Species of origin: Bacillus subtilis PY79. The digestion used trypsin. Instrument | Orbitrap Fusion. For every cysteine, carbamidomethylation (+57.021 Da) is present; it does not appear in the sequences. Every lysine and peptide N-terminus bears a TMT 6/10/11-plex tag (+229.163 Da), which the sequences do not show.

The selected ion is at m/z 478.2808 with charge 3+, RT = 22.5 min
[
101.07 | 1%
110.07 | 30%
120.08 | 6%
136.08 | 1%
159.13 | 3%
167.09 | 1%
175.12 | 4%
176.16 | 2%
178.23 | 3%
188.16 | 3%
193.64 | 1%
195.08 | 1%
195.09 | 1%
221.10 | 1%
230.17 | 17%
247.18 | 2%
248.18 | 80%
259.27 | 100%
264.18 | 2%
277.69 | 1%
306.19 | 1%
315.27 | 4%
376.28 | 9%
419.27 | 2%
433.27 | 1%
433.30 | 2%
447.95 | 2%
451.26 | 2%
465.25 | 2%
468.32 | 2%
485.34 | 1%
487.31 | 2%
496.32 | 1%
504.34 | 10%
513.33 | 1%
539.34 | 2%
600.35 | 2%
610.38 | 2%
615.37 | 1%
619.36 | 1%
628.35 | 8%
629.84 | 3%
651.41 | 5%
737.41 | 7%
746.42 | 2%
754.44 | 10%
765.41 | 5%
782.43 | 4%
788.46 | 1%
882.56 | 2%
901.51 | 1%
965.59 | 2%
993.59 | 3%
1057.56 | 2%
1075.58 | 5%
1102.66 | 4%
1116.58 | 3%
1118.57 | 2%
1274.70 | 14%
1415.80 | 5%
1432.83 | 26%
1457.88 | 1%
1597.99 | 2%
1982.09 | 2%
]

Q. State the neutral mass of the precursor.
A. Subtract 1.00728 from the m/z and multiply the result by 3: 1431.821 Da.

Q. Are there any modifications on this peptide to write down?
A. No reportable modification.

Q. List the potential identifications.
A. RVCHFQK (99%)

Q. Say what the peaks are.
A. immonium Q = 101.07; immonium H = 110.07; immonium F = 120.08; b1 2+ = 193.64; cleaved tag = 230.17; y1 = 376.28; b5 2+ = 465.25; b2-NH3 = 468.32; b2 = 485.34; y2-NH3 = 487.31; y2 = 504.34; b3-NH3 = 628.35; y3 = 651.41; a4 = 754.44; b4-NH3 = 765.41; b4 = 782.43; y4 = 788.46; b6 = 1057.56; parent = 1432.83

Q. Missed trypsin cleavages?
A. The chain stayed uncut after R1, which makes 1.